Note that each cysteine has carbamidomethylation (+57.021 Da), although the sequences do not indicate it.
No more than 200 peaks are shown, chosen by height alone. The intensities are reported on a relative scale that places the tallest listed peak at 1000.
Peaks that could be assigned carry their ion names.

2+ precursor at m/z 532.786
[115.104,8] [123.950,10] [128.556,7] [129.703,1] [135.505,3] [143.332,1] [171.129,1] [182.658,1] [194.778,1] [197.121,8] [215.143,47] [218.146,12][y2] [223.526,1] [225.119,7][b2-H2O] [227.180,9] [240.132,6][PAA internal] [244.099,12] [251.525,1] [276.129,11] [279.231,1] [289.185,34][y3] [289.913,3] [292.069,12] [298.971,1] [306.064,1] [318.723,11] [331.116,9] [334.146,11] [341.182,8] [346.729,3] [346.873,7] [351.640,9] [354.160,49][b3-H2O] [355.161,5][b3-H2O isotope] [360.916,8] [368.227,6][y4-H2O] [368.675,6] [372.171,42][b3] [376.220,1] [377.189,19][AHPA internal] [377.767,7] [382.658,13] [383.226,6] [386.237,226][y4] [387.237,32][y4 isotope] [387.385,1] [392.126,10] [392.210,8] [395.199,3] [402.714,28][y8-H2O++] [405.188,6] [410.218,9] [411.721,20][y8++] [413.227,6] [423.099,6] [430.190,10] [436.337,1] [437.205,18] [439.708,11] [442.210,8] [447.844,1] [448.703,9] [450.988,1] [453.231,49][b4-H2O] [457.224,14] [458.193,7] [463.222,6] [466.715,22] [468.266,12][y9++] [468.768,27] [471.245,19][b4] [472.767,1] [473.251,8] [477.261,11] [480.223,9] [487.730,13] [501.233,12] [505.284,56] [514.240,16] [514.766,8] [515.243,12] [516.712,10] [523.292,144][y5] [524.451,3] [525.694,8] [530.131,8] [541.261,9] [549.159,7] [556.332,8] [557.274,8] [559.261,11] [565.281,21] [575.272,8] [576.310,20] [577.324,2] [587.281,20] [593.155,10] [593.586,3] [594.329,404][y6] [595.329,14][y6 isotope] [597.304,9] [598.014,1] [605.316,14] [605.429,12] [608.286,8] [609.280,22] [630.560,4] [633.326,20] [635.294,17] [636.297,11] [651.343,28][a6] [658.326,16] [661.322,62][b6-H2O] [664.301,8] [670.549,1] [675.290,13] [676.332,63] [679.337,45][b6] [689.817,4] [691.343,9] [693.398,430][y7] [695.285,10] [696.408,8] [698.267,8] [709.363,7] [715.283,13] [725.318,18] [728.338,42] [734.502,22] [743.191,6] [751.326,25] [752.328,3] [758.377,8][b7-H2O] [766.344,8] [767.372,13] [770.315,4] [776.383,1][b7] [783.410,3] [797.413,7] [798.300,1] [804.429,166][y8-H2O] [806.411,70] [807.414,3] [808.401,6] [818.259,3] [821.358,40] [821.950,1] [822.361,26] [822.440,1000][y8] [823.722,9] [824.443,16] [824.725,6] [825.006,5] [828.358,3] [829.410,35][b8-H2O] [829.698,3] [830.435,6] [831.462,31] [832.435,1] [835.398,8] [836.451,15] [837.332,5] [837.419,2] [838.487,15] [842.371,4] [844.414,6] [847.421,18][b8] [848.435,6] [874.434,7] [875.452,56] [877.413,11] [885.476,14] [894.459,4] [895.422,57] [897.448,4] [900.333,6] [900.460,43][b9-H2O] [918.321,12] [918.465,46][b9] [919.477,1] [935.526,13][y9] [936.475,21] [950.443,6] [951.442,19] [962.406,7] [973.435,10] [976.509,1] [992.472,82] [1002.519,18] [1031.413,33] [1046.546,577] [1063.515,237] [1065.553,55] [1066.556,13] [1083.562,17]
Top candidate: EIEVAHPAAK
Conf.: 99%
Alternatives: none found
PTMs: none
Chemical formula: C47H77N13O15
Theoretical neutral mass: 1063.5662 Da
Share of listed intensity explained: 53%
Backbone bonds with an ion: 9 of 9
Source protein: T-complex protein 1 subunit gamma (PDIGIT_LOCUS15682, A0A9W4UUU2)

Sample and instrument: Origin (species): Periconia digitata. Enzyme: trypsin. Note that the instrument was timsTOF Pro.